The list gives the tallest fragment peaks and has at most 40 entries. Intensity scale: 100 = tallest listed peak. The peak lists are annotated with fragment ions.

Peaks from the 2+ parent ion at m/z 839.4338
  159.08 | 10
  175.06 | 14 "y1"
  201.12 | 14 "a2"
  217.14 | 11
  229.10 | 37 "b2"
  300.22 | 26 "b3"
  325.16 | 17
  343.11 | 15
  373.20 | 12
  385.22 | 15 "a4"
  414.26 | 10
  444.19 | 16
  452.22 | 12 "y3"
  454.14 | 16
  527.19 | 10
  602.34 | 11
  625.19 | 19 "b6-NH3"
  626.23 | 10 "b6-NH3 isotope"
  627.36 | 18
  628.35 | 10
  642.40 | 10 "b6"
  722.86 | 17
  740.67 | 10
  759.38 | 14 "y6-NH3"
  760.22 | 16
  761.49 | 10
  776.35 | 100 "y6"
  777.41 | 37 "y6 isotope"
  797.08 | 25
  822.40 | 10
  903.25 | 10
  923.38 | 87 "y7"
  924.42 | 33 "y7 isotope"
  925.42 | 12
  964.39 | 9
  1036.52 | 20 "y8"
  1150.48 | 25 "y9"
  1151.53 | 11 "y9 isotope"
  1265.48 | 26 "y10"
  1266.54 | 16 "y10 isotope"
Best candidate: VEAIDNIFPQVNYR [0.99]
Modified residues: none | Source protein: Glycoside hydrolase, family 57 (Tery_0045, Q11AB3) | Organism: Trichodesmium erythraeum | Precursor neutral mass: 1676.853 Da | Stretches of unproven order: V1-E2, P9-V11, N12-Y13

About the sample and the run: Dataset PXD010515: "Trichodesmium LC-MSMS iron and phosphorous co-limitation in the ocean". The sample was sourced from Trichodesmium erythraeum IMS101. Recorded for this sample: strain: IMS101. Protease: trypsin. The mass spectrometer was Orbitrap Fusion. Low-resolution MS/MS; allow 0.5 m/z on fragment masses.